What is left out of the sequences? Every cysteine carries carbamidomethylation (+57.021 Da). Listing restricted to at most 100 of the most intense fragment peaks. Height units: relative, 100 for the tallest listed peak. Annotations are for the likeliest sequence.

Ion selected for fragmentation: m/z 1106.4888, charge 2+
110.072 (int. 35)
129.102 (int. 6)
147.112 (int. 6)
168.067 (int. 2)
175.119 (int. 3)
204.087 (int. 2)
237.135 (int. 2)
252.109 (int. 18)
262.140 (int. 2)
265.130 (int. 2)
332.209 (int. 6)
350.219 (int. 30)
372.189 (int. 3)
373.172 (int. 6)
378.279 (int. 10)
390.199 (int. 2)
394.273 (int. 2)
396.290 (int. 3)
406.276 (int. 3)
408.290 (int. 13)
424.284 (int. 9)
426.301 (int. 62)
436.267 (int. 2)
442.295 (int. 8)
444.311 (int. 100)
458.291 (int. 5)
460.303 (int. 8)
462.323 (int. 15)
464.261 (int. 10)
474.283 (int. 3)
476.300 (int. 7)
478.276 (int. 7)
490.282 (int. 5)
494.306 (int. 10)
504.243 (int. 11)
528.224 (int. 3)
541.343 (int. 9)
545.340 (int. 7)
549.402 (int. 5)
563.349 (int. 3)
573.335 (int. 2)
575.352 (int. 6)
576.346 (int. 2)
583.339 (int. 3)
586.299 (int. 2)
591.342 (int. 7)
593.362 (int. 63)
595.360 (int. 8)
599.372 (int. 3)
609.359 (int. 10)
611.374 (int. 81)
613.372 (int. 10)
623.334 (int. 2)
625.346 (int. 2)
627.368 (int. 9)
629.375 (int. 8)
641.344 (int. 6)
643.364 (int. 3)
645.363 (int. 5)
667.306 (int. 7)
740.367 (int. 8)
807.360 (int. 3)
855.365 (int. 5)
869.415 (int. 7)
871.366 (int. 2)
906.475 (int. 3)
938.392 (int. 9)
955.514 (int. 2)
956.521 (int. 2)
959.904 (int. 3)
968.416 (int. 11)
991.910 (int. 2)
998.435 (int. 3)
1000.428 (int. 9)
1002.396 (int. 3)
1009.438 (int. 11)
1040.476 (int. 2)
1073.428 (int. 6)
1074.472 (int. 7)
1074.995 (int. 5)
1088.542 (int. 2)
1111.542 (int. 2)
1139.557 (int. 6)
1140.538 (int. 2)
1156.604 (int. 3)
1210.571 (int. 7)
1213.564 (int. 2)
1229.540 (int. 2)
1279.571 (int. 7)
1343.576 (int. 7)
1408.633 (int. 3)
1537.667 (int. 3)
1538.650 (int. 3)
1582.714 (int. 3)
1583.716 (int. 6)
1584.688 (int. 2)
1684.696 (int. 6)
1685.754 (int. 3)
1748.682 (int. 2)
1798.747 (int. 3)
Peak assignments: y1 +K 147.112; y2 +D 262.140; y3 +Q 390.199; y4 +N 504.243; y5 +Y 667.306; y7 +GM 855.365; y8 +M[Oxidation] 1002.396; y9 +A 1073.428; y11 +GV 1229.540; y13 +GG 1343.576; y18 2+ 1000.428; b3 +LVH 350.219; b4 +N 464.261; b6 +FE 740.367; b7 +E 869.415; b10 +GGG 1040.476; b11 +V 1139.557; b12 +A 1210.571; y1-H2O 129.102; y3-H2O 372.189; y3-NH3 373.172; y9-CH4SO 1009.438; y13-CH4SO 1279.571; y15-CH4SO 1537.667; y18-CH4SO 2+ 968.416; y18-NH3 2+ 991.910; b3-H2O 332.209; a4 436.267; imm(H) 110.072
Match: LVHNFEEGGGVAM[Oxidation]GMYNQDK - likely; LVHNFEEGGGVAMGM[Oxidation]YNQDK - unlikely
The peaks do not settle the modification site.
Measured neutral mass: 2210.963 Da

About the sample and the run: The sample originates from Homo sapiens. The sample: material: liver tissue; method: LC-MS/MS, Q Exactive HF. How were the ions fragmented? By HCD.